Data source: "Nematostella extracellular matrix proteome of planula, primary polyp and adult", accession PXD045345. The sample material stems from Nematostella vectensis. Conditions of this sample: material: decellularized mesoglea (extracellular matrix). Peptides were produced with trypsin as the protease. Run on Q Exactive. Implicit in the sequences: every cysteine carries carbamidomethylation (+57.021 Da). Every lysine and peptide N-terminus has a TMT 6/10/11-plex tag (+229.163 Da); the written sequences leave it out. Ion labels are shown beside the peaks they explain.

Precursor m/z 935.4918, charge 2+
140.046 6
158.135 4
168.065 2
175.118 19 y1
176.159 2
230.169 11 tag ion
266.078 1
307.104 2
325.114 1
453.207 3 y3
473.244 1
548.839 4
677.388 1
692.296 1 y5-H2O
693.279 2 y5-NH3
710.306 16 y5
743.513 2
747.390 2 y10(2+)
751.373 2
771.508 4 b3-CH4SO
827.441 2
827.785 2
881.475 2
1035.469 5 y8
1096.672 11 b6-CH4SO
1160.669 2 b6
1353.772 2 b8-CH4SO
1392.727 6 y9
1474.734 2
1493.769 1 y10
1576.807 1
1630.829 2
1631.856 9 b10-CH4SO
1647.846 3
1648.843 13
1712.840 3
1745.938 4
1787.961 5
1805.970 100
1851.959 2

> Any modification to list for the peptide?
Yes, it bears oxidation on M1.

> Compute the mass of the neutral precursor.
From (m/z − 1.00728) × 2 we get 1868.969 Da.

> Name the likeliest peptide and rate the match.
M(ox)TKPLDQEYDR
Chance of being right: 0.99